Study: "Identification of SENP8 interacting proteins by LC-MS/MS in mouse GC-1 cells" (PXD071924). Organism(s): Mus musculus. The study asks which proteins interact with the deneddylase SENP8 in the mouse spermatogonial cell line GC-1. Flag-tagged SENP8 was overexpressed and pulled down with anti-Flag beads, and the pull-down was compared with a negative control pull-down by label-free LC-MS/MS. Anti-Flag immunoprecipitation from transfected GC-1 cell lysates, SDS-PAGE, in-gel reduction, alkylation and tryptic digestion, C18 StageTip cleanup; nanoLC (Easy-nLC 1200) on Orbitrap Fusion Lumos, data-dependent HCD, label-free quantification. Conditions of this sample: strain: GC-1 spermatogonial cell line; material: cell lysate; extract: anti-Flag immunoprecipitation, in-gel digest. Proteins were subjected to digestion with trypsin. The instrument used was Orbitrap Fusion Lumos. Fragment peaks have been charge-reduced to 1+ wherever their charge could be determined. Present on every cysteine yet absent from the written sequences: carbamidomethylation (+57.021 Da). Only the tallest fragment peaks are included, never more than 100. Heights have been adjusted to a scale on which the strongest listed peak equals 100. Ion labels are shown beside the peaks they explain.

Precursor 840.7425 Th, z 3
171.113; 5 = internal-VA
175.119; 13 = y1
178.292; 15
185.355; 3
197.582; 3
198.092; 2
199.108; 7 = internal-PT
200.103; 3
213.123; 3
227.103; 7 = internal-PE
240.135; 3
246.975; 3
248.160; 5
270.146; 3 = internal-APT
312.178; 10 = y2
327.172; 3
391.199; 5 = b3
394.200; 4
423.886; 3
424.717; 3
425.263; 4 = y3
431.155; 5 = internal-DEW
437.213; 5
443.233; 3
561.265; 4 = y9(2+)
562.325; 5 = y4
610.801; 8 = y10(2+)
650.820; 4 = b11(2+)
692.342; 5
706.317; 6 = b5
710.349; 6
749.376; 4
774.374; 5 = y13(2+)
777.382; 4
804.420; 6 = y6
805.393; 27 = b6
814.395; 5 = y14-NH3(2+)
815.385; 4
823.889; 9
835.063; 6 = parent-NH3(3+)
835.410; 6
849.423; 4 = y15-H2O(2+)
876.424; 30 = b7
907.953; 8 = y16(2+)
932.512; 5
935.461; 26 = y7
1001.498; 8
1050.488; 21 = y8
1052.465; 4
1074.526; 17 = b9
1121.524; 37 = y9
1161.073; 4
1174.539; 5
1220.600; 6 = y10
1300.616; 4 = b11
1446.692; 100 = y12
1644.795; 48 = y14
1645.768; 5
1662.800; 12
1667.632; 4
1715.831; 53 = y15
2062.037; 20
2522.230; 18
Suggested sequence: KFDEWVAPTPEVADMQNHLHR
Reliability: 0.99
Elemental formula: C112H166N32O33S
Calculated monoisotopic mass: 2519.2016 Da
Error: +1.6 ppm
Intensity explained: 72%
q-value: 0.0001
Source protein: Activating signal cointegrator 1 complex subunit 2 (Ascc2, Q91WR3)
Location: 101-121
Species: Mus musculus
Order taken from the database: K1-D3, E4-W5, P10-E11, Q16-N17